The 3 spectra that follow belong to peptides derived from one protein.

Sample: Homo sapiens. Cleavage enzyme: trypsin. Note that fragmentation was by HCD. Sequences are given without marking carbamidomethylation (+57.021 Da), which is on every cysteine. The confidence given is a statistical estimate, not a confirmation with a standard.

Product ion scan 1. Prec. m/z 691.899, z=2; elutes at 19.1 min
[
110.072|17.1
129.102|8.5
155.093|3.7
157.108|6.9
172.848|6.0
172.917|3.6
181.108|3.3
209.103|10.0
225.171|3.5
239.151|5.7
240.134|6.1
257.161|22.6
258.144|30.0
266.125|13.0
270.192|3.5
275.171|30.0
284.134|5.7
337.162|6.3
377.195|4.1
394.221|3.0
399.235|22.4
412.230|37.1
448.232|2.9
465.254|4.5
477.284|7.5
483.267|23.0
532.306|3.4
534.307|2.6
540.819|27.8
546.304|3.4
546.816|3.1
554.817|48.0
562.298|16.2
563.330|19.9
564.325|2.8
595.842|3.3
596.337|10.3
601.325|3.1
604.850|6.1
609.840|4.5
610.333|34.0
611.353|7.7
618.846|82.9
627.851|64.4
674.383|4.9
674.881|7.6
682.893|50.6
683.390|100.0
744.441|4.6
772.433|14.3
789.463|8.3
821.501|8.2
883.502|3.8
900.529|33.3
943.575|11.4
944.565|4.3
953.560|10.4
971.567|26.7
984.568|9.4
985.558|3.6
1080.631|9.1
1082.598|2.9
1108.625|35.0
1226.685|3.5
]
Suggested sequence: RIEYPLKAHQK
Match confidence: almost certain
Other candidates: -
Identified fragments: imm H = 110.072; y1-H2O = 129.102; int AH-CO = 181.108; int AH = 209.103; y2-H2O = 257.161; y2-NH3 = 258.144; int HQ = 266.125; b2 = 270.192; y2 = 275.171; int AHQ = 337.162; y3-H2O = 394.221; b3 = 399.235; y3 = 412.230; y4-H2O = 465.254; b8-H2O++ = 477.284; y4 = 483.267; a4 = 534.307; b9-NH3++ = 546.304; b9++ = 554.817; b4 = 562.298; b10-H2O++ = 609.840; b10-NH3++ = 610.333; b10++ = 618.846; precursor-H2O++ = 682.893; precursor-NH3++ = 683.390; a6 = 744.441; b6 = 772.433; y7 = 821.501; b7-NH3 = 883.502; b7 = 900.529; a8 = 943.575; b8-H2O = 953.560; b8 = 971.567; y8 = 984.568; a9 = 1080.631; b9 = 1108.625; y10 = 1226.685

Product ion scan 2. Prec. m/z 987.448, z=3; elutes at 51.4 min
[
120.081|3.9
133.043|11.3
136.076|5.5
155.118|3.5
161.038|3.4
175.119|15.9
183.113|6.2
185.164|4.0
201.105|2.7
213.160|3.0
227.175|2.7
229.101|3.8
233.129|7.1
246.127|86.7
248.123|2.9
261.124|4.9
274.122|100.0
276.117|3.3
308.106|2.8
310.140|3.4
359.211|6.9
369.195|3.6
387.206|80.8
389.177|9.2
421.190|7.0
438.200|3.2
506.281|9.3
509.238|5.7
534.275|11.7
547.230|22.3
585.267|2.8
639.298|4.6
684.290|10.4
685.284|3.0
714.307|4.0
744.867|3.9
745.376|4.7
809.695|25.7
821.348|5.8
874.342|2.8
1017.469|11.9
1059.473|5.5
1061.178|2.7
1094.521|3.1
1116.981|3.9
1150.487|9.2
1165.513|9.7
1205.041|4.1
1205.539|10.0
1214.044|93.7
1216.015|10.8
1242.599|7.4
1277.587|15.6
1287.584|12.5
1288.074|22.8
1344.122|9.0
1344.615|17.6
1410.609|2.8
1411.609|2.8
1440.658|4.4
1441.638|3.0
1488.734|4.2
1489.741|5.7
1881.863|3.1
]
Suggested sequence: CILFPPDQFECLYPYPVHHPCDR
Match confidence: almost certain
Other candidates: -
Identified fragments: imm F = 120.081; a1 = 133.043; imm Y = 136.076; y1 = 175.119; int IL = 227.175; int YP-CO = 233.129; a2 = 246.127; int YP = 261.124; b2 = 274.122; int PPD = 310.140; a3 = 359.211; b3-H2O = 369.195; b3 = 387.206; int PPDQ = 438.200; a4 = 506.281; y8++ = 509.238; b4 = 534.275; y4 = 547.230; int PPDQF = 585.267; y10++ = 639.298; y5 = 684.290; int PPDQFE = 714.307; y6 = 821.348; y8 = 1017.469; y16++ = 1059.473; y17++ = 1116.981; y18++ = 1165.513; y19-H2O++ = 1205.041; y19-H2O++ isotope = 1205.539; y19++ = 1214.044; y10 = 1277.587; y21++ = 1344.122; y21++ isotope = 1344.615; y11 = 1440.658

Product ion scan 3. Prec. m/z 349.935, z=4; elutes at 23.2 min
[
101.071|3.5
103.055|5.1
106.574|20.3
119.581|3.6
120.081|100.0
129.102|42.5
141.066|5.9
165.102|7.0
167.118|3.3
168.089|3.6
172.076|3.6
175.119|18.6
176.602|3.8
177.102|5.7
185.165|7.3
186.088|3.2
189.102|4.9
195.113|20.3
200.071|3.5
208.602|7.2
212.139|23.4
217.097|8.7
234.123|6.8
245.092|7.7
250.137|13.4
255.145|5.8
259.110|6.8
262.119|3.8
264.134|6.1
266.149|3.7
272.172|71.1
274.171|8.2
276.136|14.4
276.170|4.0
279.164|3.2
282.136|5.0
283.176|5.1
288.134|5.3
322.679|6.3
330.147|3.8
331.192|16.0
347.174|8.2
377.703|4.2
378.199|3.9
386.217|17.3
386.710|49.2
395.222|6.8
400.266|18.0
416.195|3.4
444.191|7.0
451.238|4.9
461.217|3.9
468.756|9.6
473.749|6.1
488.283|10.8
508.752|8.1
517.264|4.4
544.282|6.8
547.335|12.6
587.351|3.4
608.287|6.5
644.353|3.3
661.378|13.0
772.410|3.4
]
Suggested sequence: KM[Oxidation]ANFQNFKPR
Match confidence: almost certain
Other candidates: -
Identified fragments: imm Q = 101.071; imm F = 120.081; y1 = 175.119; int AN = 186.088; b2-CH4SO = 212.139; int NF-CO = 234.123; y2-NH3 = 255.145; b2-NH3 = 259.110; int NF = 262.119; y2 = 272.172; y4++ = 274.171; b2 = 276.136; int FK = 276.170; b3-CH4SO = 283.176; y5-NH3++ = 322.679; b3-NH3 = 330.147; y5++ = 331.192; b3 = 347.174; y6-NH3++ = 386.710; y6++ = 395.222; y3 = 400.266; b4-NH3 = 444.191; b4 = 461.217; y7++ = 468.756; y8-NH3++ = 517.264; y4 = 547.335; b5 = 608.287; y5-NH3 = 644.353; y5 = 661.378; y6-NH3 = 772.410

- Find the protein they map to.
  Hypoxia-inducible factor 1-alpha inhibitor (HIF1AN, Q9NWT6).

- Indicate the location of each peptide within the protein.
  KMANFQNFKPR (107-117), CILFPPDQFECLYPYPVHHPCDR (216-238), RIEYPLKAHQK (305-315).

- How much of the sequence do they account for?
  13% of the sequence (45 out of 349 residues).